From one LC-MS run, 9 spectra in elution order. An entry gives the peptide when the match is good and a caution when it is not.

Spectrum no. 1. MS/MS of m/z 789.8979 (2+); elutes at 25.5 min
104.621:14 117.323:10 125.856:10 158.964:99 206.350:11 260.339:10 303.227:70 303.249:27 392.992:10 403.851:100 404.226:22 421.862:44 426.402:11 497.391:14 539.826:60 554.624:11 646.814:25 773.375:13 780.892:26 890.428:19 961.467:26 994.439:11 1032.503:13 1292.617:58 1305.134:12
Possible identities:
#1 KGTPYAAQTAADSAAR: highly likely
Theoretical neutral mass: 1577.7798 Da
Explained peaks:
y4: 404.226
y13++: 646.814
precursor-H2O++: 780.892
y9: 890.428
y10: 961.467
y11: 1032.503
y13: 1292.617

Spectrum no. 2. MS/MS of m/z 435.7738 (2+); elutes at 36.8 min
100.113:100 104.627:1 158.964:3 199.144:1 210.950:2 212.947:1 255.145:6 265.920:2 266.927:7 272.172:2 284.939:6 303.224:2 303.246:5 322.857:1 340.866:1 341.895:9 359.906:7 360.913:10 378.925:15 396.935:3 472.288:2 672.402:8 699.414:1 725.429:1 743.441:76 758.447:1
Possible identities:
#1 TLTVAIPR: about even
Explained peaks:
y2-NH3: 255.145
y2: 272.172

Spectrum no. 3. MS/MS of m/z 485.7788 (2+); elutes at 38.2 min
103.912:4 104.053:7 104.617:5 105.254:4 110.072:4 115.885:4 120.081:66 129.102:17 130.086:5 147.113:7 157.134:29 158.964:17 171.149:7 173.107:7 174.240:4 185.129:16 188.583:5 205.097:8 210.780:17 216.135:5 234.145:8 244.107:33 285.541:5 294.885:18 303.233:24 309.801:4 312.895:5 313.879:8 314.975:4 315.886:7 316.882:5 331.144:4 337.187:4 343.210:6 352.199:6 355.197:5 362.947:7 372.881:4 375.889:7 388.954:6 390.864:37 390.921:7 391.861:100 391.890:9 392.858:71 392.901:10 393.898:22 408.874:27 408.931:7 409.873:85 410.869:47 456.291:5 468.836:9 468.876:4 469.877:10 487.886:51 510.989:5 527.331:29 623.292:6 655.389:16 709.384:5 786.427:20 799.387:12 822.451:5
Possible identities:
#1 AIMQALPAR: highly likely
Theoretical neutral mass: 969.5430 Da
Explained peaks:
immonium M: 104.053
a2: 157.134
b2: 185.129
y3: 343.210
y4: 456.291
y5: 527.331
y6: 655.389
y7: 786.427

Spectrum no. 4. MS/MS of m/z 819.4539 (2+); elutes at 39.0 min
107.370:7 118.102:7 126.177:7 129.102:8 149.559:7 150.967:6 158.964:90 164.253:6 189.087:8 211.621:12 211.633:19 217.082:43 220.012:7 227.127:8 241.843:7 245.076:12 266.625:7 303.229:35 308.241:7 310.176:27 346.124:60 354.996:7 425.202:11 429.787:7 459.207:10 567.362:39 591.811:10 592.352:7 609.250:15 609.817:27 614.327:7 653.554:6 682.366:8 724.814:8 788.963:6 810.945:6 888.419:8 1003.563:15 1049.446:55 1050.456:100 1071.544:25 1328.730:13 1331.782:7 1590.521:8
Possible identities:
#1 RLSPLPPNQPIDYK: highly likely
Theoretical neutral mass: 1636.8937 Da
Explained peaks:
y1-H2O: 129.102
y2: 310.176
y3: 425.202
b5: 567.362
precursor-NH3++: 810.945
b9: 1003.563
y9: 1071.544
b12: 1328.730

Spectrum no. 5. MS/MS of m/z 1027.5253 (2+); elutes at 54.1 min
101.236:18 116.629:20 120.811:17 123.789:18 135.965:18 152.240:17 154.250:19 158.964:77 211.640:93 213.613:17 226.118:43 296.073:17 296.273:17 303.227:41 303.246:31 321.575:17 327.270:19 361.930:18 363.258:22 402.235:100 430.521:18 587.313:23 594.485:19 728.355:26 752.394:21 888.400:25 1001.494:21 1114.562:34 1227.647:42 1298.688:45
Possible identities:
#1 PQSESNIALLIDADNAPASK: highly likely
Theoretical neutral mass: 2053.0328 Da
Explained peaks:
b2: 226.118
y4: 402.235
y6: 587.313
y9: 888.400
y10: 1001.494
y11: 1114.562
y12: 1227.647
y13: 1298.688

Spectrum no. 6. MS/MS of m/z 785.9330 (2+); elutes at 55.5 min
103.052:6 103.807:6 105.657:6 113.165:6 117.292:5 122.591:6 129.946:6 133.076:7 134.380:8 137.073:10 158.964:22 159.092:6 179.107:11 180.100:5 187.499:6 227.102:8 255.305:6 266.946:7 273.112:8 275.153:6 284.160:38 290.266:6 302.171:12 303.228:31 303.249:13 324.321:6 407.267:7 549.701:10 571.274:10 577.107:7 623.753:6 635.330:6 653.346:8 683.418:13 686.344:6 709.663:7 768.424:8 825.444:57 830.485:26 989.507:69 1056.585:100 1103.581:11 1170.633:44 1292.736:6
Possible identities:
#1 TSLVNPEFPVNVVR: highly likely
Theoretical neutral mass: 1569.8515 Da
Explained peaks:
b3-H2O: 284.160
b3: 302.171
y6: 683.418
y7: 830.485
y9: 1056.585
y10: 1170.633

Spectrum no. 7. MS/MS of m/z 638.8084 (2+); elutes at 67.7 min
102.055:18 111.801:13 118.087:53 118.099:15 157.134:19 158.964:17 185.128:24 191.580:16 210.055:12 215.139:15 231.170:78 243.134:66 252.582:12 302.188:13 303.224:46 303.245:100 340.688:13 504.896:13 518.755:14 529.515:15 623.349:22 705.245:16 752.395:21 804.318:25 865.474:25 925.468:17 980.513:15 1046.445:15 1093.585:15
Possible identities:
#1 GDNAEM[+15.9949]AVIELV: highly likely
Theoretical neutral mass: 1275.6017 Da
Explained peaks:
immonium E: 102.055
y1: 118.087
y2: 231.170
b7: 705.245
b8: 804.318
b10: 1046.445

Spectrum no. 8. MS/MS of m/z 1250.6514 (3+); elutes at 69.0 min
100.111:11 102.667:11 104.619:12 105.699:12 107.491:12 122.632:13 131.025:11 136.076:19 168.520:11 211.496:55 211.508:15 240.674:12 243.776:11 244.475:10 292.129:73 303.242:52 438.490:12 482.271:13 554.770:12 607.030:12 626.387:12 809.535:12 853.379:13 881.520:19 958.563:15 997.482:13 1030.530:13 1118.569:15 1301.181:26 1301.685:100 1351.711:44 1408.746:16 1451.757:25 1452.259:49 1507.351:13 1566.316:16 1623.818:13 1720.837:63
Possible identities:
#1 YQLTDNLSITPGVIWISKPEQTTNATDAFIGTVR: about even
Explained peaks:
immonium Y: 136.076
b2: 292.129
b9-H2O: 1030.530
y24++: 1301.181
y25++: 1351.711
y27++: 1451.757
y27++ isotope: 1452.259
y15: 1623.818
y16: 1720.837

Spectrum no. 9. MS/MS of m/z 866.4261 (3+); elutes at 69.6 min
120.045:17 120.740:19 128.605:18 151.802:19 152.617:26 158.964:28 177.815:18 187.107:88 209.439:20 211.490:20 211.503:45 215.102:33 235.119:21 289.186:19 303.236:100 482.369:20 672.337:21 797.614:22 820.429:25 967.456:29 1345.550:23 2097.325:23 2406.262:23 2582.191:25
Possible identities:
#1 DVTAFVPHTYDATVLM[+15.9949]M[+15.9949]LAAEAAK: about even
Explained peaks:
a2: 187.107
b2: 215.102
y3: 289.186
y8: 820.429
y9: 967.456

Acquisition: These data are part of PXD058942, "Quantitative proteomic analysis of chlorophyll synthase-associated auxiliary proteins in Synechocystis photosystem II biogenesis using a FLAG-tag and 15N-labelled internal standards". Material from Synechocystis sp. PCC 6803 was analysed. Experimental condition: strain: FLAG-ChlG/ΔchlG/ΔhliC; genotype: FLAG-tagged ChlG, chlG deletion, hliC knockout; material: thylakoid membranes; treatment: high light (300 µmol photons m-2 s-1); time: 2 h high light; medium: BG11; extract: anti-FLAG pulldown of FLAG-ChlG complexes. For digestion, trypsin was used. The spectra were recorded on Q Exactive HF.